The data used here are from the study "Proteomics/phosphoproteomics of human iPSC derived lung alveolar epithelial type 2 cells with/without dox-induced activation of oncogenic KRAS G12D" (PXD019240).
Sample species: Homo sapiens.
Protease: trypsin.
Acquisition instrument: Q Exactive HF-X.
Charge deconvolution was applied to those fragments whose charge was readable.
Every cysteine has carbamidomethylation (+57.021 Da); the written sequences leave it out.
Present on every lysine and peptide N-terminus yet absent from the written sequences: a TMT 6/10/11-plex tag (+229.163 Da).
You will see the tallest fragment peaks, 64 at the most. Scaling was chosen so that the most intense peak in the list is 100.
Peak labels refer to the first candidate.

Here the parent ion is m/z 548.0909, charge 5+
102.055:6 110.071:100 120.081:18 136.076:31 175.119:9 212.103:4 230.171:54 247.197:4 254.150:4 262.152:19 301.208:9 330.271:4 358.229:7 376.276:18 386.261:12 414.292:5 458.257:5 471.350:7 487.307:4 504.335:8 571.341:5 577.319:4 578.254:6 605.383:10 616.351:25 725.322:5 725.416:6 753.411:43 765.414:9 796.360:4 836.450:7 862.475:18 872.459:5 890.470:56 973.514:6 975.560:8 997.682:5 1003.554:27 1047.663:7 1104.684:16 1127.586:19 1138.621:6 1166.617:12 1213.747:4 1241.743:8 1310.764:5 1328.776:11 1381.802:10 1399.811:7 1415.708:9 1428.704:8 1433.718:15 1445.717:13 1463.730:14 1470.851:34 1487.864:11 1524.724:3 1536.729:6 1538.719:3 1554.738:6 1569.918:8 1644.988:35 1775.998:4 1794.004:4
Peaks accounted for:
immonium H 110.071
whole tag 230.171
b10 1470.851
y2 262.152
immonium F 120.081
b6 1104.684
b8 1328.776
b9-H2O 1381.802
y1 175.119
b1 301.208
b11 1569.918
b7 1241.743
b9 1399.811
b5 1047.663
y5 578.254
immonium E 102.055
b8-H2O 1310.764
y6 725.322
y7 796.360
b13-H2O 1775.998
b13 1794.004
b3 577.319
a7 1213.747
Candidates:
#1 AFELKGHSAAVHSFAFSNDSR (near certain, 99%)
Modified residues: only the fixed ones; Elemental formula: C117[13C]8H188N32[15N]2O35; Monoisotopic mass: 2735.4185 Da; Explained intensity: 41%; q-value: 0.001; Protein match: Transducin beta-like protein 2 (TBL2, Q9Y4P3); Taxon: Homo sapiens